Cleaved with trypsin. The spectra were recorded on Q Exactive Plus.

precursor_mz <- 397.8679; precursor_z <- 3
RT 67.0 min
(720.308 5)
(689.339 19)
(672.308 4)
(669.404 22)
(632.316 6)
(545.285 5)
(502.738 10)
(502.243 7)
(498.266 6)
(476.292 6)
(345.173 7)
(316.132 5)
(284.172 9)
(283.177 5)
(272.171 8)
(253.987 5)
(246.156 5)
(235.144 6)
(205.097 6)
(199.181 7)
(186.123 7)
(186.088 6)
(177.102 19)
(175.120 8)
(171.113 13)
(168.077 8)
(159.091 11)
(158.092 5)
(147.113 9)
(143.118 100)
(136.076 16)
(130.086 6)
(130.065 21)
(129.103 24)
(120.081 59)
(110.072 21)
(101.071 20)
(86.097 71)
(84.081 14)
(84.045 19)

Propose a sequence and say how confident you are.
GIQGFGSFNHK
Match probability: 0.99

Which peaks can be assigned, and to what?
143.118: a2
86.097: imm(L/I)
120.081: imm(F)
129.103: y1-H2O
110.072: imm(H)
101.071: imm(Q)
84.045: imm(Q-NH3)
689.339: y6
177.102: int. GF-CO
84.081: imm(K-NH3)
171.113: b2
502.738: y9-NH3++
284.172: y2
147.113: y1
502.243: y9-H2O++
345.173: y6++
186.088: int. QG
130.086: y1-NH3
205.097: int. GF
632.316: y5
545.285: y4
158.092: int. QG-CO
672.308: y6-NH3

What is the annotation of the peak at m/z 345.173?
The peak at m/z 345.173 is the ion y6++, which here means the last 6 residues (GSFNHK), charge 2+.

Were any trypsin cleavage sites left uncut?
None present.